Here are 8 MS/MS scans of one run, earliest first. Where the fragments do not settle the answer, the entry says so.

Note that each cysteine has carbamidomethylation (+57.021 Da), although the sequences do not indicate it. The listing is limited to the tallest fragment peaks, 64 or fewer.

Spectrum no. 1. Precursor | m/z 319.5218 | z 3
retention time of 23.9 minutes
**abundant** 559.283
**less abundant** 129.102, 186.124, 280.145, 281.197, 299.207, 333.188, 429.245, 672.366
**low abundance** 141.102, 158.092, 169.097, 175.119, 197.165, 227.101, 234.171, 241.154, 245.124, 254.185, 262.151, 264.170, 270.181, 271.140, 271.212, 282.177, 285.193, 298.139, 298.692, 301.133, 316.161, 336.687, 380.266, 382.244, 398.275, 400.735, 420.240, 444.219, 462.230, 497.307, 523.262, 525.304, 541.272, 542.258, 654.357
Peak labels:
  129.102 a2
  158.092 y1-NH3
  175.119 y1
  186.124 int GK
  227.101 int PE
  245.124 y2-NH3
  262.151 y2
  271.140 y5-H2O²⁺
  280.145 y5²⁺
  285.193 b3
  298.139 int PEA
  299.207 int GKL
  316.161 y3-NH3
  333.188 y3
  336.687 y6²⁺
  380.266 b4-H2O
  398.275 b4
  400.735 y7²⁺
  420.240 y8-H2O²⁺
  429.245 y8²⁺
  444.219 y4-H2O
  462.230 y4
  541.272 y5-H2O
  542.258 y5-NH3
  559.283 y5
  654.357 y6-H2O
  672.366 y6
Rank 1: VGKLPEASR (0.99)
Monoisotopic mass: 955.5451 Da

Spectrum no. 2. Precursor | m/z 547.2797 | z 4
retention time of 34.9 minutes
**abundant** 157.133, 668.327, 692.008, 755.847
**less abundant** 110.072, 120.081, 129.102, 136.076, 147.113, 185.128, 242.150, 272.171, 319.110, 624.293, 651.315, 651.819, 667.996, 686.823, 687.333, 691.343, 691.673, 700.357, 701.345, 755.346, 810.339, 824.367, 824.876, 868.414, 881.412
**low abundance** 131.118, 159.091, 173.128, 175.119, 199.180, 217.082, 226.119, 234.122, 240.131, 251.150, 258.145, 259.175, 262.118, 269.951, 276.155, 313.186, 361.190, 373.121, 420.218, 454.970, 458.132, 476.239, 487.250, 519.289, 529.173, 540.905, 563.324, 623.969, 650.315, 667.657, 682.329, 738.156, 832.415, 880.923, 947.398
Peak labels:
  110.072 H immonium
  129.102 y1-H2O
  147.113 y1
  157.133 a2
  185.128 b2
  258.145 y2-H2O
  276.155 y2
  313.186 int ALQ
  476.239 y4
  667.996 y17³⁺
  668.327 y17³⁺ iso1
  691.673 y18³⁺
  692.008 y18³⁺ iso1
  701.345 y6
  755.847 y13²⁺
  824.367 y14²⁺
  824.876 y14²⁺ iso1
  880.923 y15²⁺
Rank 1: LALQLHPDRNPDDPQAQ(deam)EK (0.45); else LALQLHPDRNPDDPQAQEK at M+1 (0.20); else LALQLHPDRNPDDPQ(deam)AQEK (0.10); else LALQLHPDRN(deam)PDDPQAQEK (0.05)

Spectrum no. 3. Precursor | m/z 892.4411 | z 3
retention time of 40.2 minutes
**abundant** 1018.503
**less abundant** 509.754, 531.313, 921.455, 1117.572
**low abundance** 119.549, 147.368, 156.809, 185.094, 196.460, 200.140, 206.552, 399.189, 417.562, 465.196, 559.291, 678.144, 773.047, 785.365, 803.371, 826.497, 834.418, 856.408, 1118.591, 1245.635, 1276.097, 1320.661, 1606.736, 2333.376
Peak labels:
  399.189 b4-H2O
  509.754 y10²⁺
  531.313 y5
  559.291 y11²⁺
  785.365 b8-H2O
  803.371 b8
  834.418 y8
  856.408 b9-H2O
  921.455 y9
  1018.503 y10
  1117.572 y11
  1245.635 y12
Rank 1: SDITDTGLAQSNNLQVPSSSEPSSLK (0.90)
Monoisotopic mass: 2674.2933 Da

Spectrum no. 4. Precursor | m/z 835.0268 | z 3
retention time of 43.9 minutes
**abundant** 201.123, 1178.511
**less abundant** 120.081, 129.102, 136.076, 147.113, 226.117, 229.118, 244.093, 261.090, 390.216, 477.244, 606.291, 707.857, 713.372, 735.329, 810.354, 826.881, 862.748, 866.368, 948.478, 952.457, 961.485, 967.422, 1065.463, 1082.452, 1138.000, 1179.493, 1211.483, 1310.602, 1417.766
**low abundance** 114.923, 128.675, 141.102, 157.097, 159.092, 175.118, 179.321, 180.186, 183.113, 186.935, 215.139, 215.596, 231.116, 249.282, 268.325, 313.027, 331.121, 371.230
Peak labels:
  129.102 y1-H2O
  136.076 Y immonium
  147.113 y1
  159.092 W immonium
  201.123 a2
  229.118 b2
  261.090 int ME
  390.216 y3
  477.244 y4
  606.291 y5
  735.329 y6
  810.354 b14-NH3²⁺
  866.368 y7
  967.422 y8
  1082.452 y9
  1178.511 b10
  1211.483 y10
Rank 1: DIANYNKEDDIEDTMEESGWK at M+1 (0.90)
Monoisotopic mass: 2501.0540 Da

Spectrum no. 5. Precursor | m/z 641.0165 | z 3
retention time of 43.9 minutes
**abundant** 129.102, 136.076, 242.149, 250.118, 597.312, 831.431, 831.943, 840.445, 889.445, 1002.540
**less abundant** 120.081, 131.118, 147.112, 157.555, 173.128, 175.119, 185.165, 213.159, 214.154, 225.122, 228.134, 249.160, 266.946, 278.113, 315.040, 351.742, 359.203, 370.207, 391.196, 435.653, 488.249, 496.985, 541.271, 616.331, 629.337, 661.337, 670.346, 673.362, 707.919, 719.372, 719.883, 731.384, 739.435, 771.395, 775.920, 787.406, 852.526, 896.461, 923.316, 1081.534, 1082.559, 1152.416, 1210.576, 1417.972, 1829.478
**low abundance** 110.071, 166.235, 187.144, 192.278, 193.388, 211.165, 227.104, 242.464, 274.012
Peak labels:
  120.081 F immonium
  175.119 y1
  214.154 a2
  225.122 b2-NH3
  242.149 b2
  359.203 y3
  370.207 b3
  488.249 y4
  541.271 y9²⁺
  616.331 y5
  661.337 y11-NH3²⁺
  673.362 y6
  719.372 y12²⁺
  775.920 y13²⁺
  787.406 y7
  831.431 y14-NH3²⁺
  1081.534 y9
  1210.576 y10
Rank 1: IQQLVKEFFNGKEPSR at M+1 (0.90)
Monoisotopic mass: 1919.0265 Da

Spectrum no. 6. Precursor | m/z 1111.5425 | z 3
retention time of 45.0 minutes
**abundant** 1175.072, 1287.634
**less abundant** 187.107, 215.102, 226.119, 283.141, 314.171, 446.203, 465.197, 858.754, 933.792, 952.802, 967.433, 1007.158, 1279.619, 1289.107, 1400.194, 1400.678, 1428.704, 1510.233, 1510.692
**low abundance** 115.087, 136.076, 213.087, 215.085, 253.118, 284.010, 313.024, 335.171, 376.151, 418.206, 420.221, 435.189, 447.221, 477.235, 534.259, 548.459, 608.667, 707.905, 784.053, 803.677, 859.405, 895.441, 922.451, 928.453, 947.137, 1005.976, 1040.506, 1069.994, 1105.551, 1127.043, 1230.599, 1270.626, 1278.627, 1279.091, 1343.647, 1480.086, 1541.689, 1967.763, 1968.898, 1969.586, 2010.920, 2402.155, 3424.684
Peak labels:
  136.076 Y immonium
  187.107 a2
  215.102 b2
  226.119 int PQ
  283.141 int GPQ
  314.171 b3
  420.221 y4
  446.203 int YGPQ
  477.235 b4
  534.259 b5
  967.433 y9
  1007.158 y27³⁺
  1069.994 y19²⁺
  1105.551 p-H2O³⁺
  1175.072 y21²⁺
  1230.599 y22-NH3²⁺
  1278.627 y23-H2O²⁺
  1287.634 y23²⁺
  1400.194 y25²⁺
  1428.704 y26²⁺
  1510.233 y27²⁺
  1541.689 y14
Rank 1: DVVYGPQPQPLENQLLSEETKSTETETGSR (0.90)
Monoisotopic mass: 3331.6056 Da

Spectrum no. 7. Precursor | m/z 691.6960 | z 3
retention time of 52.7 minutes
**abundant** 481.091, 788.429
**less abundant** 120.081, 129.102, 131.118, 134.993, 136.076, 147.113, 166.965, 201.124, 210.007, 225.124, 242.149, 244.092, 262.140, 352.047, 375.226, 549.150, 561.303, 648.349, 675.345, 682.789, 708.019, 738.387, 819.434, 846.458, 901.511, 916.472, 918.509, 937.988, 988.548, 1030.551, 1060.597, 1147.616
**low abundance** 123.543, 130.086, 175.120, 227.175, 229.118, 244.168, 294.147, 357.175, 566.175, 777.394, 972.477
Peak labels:
  129.102 y1-H2O
  130.086 y1-NH3
  147.113 y1
  262.140 y2
  357.175 int NEI
  375.226 y3
  561.303 y4
  675.345 y5
  788.429 y6
  901.511 y7
  1030.551 y8
Rank 1: (carb)-QKILDKCNEIINWLDK (0.95)
Monoisotopic mass: 2072.0725 Da

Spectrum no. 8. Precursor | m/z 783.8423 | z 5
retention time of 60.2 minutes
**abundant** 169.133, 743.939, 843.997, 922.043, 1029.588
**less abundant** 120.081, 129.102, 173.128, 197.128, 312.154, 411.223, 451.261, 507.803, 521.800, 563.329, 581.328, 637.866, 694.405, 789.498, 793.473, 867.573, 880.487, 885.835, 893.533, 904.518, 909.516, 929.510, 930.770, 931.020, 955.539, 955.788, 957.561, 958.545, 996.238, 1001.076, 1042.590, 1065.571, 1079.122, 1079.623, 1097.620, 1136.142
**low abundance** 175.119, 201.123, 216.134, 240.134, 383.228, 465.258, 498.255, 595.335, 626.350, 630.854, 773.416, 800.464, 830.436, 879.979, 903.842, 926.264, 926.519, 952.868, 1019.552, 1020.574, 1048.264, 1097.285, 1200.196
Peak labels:
  120.081 F immonium
  169.133 a2
  173.128 int VT-CO
  175.119 y1
  197.128 b2
  201.123 int VT
  216.134 int SK
  312.154 b3
  383.228 a4
  411.223 b4
  465.258 b9²⁺
  498.255 b5
  521.800 b10²⁺
  563.329 y5
  595.335 b11²⁺
  626.350 b6
  630.854 b12²⁺
  637.866 y11²⁺
  694.405 y12²⁺
  743.939 y13²⁺
  773.416 b7
  789.498 y7
  793.473 y14²⁺
  800.464 y23³⁺
  830.436 b8
  843.997 y15²⁺
  879.979 b17²⁺
  880.487 b17²⁺ iso1
  885.835 y26³⁺
  893.533 y16²⁺
  904.518 y8
  909.516 y27³⁺
  922.043 y17²⁺
  929.510 b9
  957.561 y18²⁺
  958.545 y28³⁺
  996.238 y29³⁺
  1001.076 y19²⁺
  1019.552 y9
  1020.574 y20-H2O²⁺
  1029.588 y20²⁺
  1042.590 b10
  1048.264 y31³⁺
  1065.571 b22²⁺
  1079.122 y21²⁺
  1079.623 y21²⁺ iso1
  1097.285 y32³⁺
  1097.620 y32³⁺ iso1
  1136.142 y22²⁺
  1200.196 y23²⁺
Rank 1: PVDVSKFGVIFAGAQKNVGSAGVTVVIVRDDLLGFALR (0.99)
Monoisotopic mass: 3914.1782 Da

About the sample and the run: Taxon: Homo sapiens. The digesting enzyme was trypsin. Peptide fragmentation: HCD.